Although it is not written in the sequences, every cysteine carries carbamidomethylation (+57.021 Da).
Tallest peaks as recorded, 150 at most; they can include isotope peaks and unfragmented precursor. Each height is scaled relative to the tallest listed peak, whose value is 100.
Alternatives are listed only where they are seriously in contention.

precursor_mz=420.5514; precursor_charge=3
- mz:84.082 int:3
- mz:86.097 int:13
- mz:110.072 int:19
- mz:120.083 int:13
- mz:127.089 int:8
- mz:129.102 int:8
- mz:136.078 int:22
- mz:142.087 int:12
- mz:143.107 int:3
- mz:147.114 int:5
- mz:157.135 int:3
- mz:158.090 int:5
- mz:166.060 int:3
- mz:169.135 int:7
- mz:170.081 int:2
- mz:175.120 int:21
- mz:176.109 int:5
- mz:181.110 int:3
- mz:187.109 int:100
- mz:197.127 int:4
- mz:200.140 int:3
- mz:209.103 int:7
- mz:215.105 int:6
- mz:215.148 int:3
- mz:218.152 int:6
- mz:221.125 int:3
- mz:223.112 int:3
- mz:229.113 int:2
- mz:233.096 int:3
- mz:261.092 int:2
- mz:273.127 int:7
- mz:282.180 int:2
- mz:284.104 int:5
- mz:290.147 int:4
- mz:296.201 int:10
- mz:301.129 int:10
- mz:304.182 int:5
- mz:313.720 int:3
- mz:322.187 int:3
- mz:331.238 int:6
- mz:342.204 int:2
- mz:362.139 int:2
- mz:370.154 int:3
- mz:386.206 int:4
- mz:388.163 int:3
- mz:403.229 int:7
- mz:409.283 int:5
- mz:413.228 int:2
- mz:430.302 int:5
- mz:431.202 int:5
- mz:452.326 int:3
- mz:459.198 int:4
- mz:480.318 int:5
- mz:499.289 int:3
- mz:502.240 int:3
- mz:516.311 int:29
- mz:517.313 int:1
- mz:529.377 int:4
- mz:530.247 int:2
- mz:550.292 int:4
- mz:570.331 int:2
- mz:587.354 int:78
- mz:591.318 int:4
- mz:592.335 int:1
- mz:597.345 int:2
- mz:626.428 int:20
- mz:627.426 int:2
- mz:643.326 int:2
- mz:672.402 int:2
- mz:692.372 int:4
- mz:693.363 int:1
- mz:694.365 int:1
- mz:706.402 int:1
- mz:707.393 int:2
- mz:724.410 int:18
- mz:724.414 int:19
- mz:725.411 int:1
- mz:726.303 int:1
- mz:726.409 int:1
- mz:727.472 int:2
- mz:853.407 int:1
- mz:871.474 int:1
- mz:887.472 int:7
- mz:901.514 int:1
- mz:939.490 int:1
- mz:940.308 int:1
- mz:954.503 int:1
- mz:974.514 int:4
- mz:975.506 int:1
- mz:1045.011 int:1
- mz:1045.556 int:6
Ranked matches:
1. DVASYHALLDR - 0.99
Modifications: none; Calculated mass: 1258.6306 Da; Bonds covered: 9 of 10; Source protein: Phakinin (BFSP2, Q28177); Protein positions: 401-411; Taxon: Bos taurus; Residues whose order the peaks leave open: D1-V2
Peak identities: 86.097: imm(L/I) | 110.072: imm(H) | 136.078: imm(Y) | 158.090: y1-NH3 | 175.120: y1 | 181.110: internal HA-CO | 187.109: a2 | 209.103: internal HA | 215.105: b2 | 290.147: y2 | 301.129: internal YH | 322.187: internal HAL | 342.204: internal LLD | 370.154: internal SYH-H2O | 386.206: y3-NH3 | 388.163: internal SYH | 403.229: y3 | 459.198: internal ASYH | 499.289: y4-NH3 | 516.311: y4 | 517.313: y4 iso1 | 570.331: y5-NH3 | 587.354: y5 | 706.402: y6-H2O | 707.393: y6-NH3 | 724.410: y6 | 725.411: y6 iso1 | 887.472: y7 | 974.514: y8 | 1045.556: y9

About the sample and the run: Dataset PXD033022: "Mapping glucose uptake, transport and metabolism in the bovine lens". Species sampled: Bos taurus. Digested with trypsin. Mass spectrometer: TripleTOF 5600.